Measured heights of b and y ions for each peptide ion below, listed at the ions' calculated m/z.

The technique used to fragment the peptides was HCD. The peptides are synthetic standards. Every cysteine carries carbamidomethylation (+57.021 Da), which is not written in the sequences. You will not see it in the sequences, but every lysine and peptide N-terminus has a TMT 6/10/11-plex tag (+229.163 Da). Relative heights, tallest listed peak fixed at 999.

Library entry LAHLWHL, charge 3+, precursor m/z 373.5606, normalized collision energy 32
132.102	110	y1
269.161	370	y2
276.179	230	b3²⁺
332.721	80	b4²⁺
343.254	599	b1
353.195	30	y5²⁺
388.714	10	y6²⁺
414.291	999	b2
425.760	20	b5²⁺
455.240	120	y3
494.290	30	b6²⁺
551.350	410	b3
568.324	30	y4
664.434	210	b4
850.514	60	b5

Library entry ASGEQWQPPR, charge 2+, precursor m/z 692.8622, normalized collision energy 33
175.119	203	y1
272.172	81	y2
301.207	580	b1
369.224	999	y3
388.239	189	b2
445.261	81	b3
497.283	149	y4
574.303	486	b4
683.362	162	y5
702.362	661	b5
811.421	270	y6
888.441	283	b6
940.464	27	y7
997.485	122	y8
1016.500	797	b7
1084.517	324	y9
1113.553	13	b8

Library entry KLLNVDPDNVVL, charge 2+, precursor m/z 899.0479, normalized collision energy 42
231.170	40	y2
571.371	999	b6²⁺
587.428	150	b1
619.897	20	b7²⁺
677.411	280	b8²⁺
700.512	70	b2
734.432	110	b9²⁺
813.596	50	b3
927.639	140	b4
1026.708	40	b5
1141.734	170	b6
1353.814	10	b8

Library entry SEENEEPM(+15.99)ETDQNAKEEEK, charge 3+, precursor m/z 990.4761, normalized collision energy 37
317.202	210	b1
376.276	390	y1
446.245	340	b2
505.318	280	y2
560.834	120	y5²⁺
575.287	330	b3
596.353	170	y6²⁺
634.361	210	y3
653.374	190	y7²⁺
689.330	280	b4
717.404	819	y8²⁺
763.404	250	y4
774.917	200	y9²⁺
818.373	569	b5
825.441	200	y10²⁺
889.962	60	y11²⁺
947.416	999	b6
963.480	500	y12²⁺
1012.006	90	y13²⁺
1120.661	100	y5
1191.698	60	y6
1305.741	50	y7

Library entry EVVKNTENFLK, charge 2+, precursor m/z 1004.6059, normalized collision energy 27
359.213	230	b1
376.276	999	y1
458.281	280	b2
489.360	270	y2
557.350	290	b3
636.428	260	y3
726.435	360	y8²⁺
750.471	410	y4
760.430	150	b9²⁺
775.969	220	y9²⁺
816.972	500	b10²⁺
825.503	739	y10²⁺
879.514	140	y5
914.608	340	b4
980.561	240	y6
1028.651	190	b5
1094.604	320	y7
1258.741	250	b7
1451.862	190	y8
1519.852	120	b9
1550.931	110	y9
1632.936	280	b10

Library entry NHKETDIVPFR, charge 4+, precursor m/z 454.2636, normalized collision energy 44
175.119	689	y1
210.124	90	y3²⁺
241.140	440	b2²⁺
280.181	160	b3³⁺
322.187	220	y2
323.196	220	b4³⁺
344.213	549	b1
356.878	50	b5³⁺
395.221	170	b6³⁺
419.240	999	y3
419.769	320	b3²⁺
481.272	90	b2
484.290	120	b4²⁺
518.309	130	y4
534.814	60	b5²⁺
592.327	849	b6²⁺
631.393	60	y5
746.420	20	y6

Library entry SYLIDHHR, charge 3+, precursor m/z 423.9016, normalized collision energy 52
175.119	470	y1
225.122	20	y3²⁺
312.178	170	y2
317.202	999	b1
449.237	100	y3
480.266	290	b2
564.264	10	y4
593.350	30	b3

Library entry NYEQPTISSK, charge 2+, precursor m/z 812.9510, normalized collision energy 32
344.213	400	b1
376.276	170	y1
431.266	10	y6²⁺
463.308	200	y2
507.276	230	b2
550.340	430	y3
636.319	609	b3
663.424	130	y4
764.378	779	b4
861.524	999	y6
962.478	110	b6
989.583	190	y7
1075.562	130	b7
1118.625	150	y8
1162.594	60	b8
1249.626	30	b9
1281.689	120	y9

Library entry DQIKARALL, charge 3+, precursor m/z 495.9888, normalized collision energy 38
132.102	210	y1
245.186	158	y2
345.197	683	b1
450.813	105	y6²⁺
472.302	999	b4²⁺
473.256	421	b2
507.355	105	y7²⁺
507.821	368	b5²⁺
543.361	105	y5
571.385	894	y8²⁺
585.872	105	b6²⁺
586.340	105	b3

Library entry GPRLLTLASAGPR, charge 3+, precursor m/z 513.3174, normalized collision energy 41
175.119	659	y1
270.676	689	b3²⁺
272.172	100	y2
287.192	310	b1
327.218	90	b4²⁺
329.193	200	y3
383.760	60	b5²⁺
400.230	230	y4
434.284	190	b6²⁺
487.262	599	y5
490.826	310	b7²⁺
526.345	549	b8²⁺
558.299	999	y6
569.861	779	b9²⁺
605.379	190	b10²⁺
626.380	70	y12²⁺
633.890	460	b11²⁺
671.383	589	y7
682.417	200	b12²⁺
772.431	719	y8
885.515	370	y9
980.645	90	b7
998.599	290	y10
1051.682	60	b8
1138.715	80	b9

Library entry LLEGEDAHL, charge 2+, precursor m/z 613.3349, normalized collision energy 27
269.161	470	y2
340.198	340	y3
343.254	70	b1
455.225	40	y4
456.338	50	b2
547.788	999	b8²⁺
585.381	110	b3
641.289	40	y6
642.402	20	b4
771.445	60	b5
883.416	20	y8
886.472	480	b6
957.509	629	b7

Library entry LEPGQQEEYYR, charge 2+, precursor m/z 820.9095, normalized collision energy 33
175.119	230	y1
338.182	60	y2
343.254	400	b1
472.297	999	b2
501.246	170	y3
626.371	70	b4
630.288	150	y4
754.430	160	b5
882.488	60	b6
887.389	70	y6
1011.531	90	b7
1140.573	180	b8
1169.522	929	y9
1298.565	220	y10
1303.637	90	b9

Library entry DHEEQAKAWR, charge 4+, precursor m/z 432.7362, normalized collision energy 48
175.119	260	y1
241.632	190	b2²⁺
306.153	80	b3²⁺
345.197	999	b1
361.198	60	y2
370.674	40	b4²⁺
395.250	30	y4²⁺
430.769	60	y5²⁺
432.235	80	y3
482.256	330	b2
494.798	20	y6²⁺
559.319	10	y7²⁺
611.299	30	b3
740.341	20	b4